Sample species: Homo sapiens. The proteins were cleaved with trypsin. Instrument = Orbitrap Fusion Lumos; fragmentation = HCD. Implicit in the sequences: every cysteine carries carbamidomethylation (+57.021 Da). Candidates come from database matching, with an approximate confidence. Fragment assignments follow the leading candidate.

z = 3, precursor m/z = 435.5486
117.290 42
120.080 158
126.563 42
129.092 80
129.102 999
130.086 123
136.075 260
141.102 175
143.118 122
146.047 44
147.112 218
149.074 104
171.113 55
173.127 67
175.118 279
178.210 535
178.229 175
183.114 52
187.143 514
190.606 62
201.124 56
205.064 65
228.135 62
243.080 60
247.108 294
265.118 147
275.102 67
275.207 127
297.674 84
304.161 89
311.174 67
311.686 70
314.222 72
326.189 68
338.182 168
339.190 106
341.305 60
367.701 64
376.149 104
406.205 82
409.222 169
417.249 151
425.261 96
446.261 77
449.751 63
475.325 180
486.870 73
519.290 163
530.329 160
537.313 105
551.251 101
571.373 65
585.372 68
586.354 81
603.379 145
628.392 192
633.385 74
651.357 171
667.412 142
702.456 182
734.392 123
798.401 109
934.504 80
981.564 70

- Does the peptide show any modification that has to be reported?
  Yes (oxidation on M5 and a diglycine remnant of ubiquitin on K6).

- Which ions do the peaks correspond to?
  175.118: y1+ +R | 338.182: y2+ +Y | 409.222: y3+ +A | 651.357: y4+ +K(gg) | 326.189: y4++ | 798.401: y5+ +M(ox) | 734.392: y5-CH4SO+ | 275.102: b2-H2O+ | 376.149: b3-H2O+ | 265.118: a2+ | 136.075: Imm-Y

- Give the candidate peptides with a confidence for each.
  EYTLM(ox)K(gg)AYR
Conf.: 99%
Also possible: none

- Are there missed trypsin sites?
  Missed sites: 0.

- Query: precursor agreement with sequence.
  With a calculated m/z of 435.5483, the error comes to +0.7 ppm.